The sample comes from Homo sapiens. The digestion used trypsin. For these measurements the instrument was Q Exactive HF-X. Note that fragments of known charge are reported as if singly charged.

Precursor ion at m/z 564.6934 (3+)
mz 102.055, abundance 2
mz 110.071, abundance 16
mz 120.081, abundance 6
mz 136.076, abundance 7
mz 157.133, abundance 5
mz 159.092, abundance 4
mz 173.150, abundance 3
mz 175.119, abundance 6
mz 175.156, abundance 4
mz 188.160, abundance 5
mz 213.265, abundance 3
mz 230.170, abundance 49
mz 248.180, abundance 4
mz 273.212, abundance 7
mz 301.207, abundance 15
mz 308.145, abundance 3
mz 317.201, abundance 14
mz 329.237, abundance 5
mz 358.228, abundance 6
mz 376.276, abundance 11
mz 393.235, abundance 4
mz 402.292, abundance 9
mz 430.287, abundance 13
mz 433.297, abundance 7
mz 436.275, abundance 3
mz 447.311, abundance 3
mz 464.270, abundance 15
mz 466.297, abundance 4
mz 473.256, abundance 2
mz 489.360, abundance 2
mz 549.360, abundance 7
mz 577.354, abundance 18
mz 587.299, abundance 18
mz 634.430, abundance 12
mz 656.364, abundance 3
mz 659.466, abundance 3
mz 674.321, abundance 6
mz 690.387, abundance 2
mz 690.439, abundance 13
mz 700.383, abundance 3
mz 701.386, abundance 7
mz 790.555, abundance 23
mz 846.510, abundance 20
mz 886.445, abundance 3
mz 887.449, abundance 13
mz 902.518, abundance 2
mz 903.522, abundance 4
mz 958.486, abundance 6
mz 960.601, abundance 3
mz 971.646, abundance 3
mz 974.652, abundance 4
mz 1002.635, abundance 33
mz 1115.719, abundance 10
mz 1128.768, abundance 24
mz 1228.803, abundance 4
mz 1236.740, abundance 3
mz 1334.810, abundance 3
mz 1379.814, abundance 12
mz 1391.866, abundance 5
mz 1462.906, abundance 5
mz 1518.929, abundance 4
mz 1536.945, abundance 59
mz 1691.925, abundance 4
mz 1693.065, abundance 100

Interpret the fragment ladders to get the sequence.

The precursor m/z of 564.6934 at charge 3+ translates to a neutral mass of 1691.058 Da.

The y series is read from the C-terminus and starts from water plus a proton (19.018):
y1 376.276: +357.258 = K(+229.16)
y2 433.297: +57.021 = G
y3 790.555: +357.258 = K(+229.16)
y5 1002.635: +212.080 = maybe D + P; order not shown
y6 1115.719: +113.084 = L/I
y7 1228.803: +113.084 = L/I
y8 1391.866: +163.063 = Y
From the last y ion to the intact peptide (MH+): 300.20 = A with the terminal +229.16

b ions, from the N-terminus, starting at a proton (1.007):
b1 301.207: +300.200 = A with the terminal +229.16
b2 464.270: +163.063 = Y
b3 577.354: +113.084 = L/I
b4 690.439: +113.085 = L/I
b6 902.518: +212.079 = maybe D + P; order not shown
From the final b ion to the whole peptide (MH+ minus water): 771.54 = an unassigned stretch

Sequence with mass gaps: (+229.16)-AYLL[gap 212.079]K(+229.16)GK(+229.16). L stands for leucine or isoleucine, which have the same mass.

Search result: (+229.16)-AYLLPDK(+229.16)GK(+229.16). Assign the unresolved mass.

- PD: calculated 212.080, observed 212.079
Its calculated mass is 1691.059 Da, and the precursor gives 1691.058.

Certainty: almost certain, 99%
Peak labels:
| m/z | ion |
|---|---|
| 136.08 | immonium Y |
| 230.17 | intact tag |
| 273.21 | a1 |
| 301.21 | b1 |
| 376.28 | y1 |
| 433.30 | y2 |
| 436.28 | a2 |
| 464.27 | b2 |
| 549.36 | a3 |
| 577.35 | b3 |
| 690.44 | b4 |
| 790.56 | y3 |
| 902.52 | b6 |
| 1002.64 | y5 |
| 1115.72 | y6 |
| 1228.80 | y7 |
| 1391.87 | y8 |